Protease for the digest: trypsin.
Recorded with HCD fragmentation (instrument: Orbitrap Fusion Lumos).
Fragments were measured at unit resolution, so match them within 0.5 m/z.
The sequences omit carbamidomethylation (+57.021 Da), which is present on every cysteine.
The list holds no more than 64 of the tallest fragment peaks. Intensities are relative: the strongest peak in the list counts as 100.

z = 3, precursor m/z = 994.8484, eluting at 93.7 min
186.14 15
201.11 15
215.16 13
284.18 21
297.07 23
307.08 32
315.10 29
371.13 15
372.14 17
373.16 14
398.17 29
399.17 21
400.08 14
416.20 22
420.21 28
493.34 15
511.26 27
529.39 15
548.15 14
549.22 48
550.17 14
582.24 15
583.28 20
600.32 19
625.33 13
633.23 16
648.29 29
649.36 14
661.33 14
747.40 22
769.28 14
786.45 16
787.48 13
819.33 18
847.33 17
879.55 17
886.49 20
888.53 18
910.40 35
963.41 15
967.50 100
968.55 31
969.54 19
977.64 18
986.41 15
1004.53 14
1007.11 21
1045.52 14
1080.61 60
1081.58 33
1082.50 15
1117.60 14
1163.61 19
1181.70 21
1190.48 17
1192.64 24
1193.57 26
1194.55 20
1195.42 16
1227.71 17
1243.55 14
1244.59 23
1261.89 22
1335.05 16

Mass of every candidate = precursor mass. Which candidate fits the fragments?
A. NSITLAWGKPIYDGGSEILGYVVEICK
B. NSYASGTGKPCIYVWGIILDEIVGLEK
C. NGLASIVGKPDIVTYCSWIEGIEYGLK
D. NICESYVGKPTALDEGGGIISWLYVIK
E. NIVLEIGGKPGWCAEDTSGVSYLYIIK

Candidate A, NSITLAWGKPIYDGGSEILGYVVEICK. Compare the matched b and y ions: 18 for A, 2 for B, 5 for C, 4 for D and 5 for E.

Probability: 99%
Ion assignments: y8 967.50; y9 1080.61; y4 549.22; y7 910.40; y9 iso1 1081.58; y2 307.08; y8 iso1 968.55; y5 648.29; b3 315.10; b4-18 398.17; y3 420.21; b5-18 511.26; y10 1193.57; b3-18 297.07; b4 416.20; y6 747.40; b11 1181.70; b17-18^2 886.49; b6-17 583.28; y10 iso1 1194.55; b11-18 1163.61; b6 600.32; y22^2 1227.71; b7 786.45; b5 529.39; y5 iso1 649.36; y4 iso1 550.17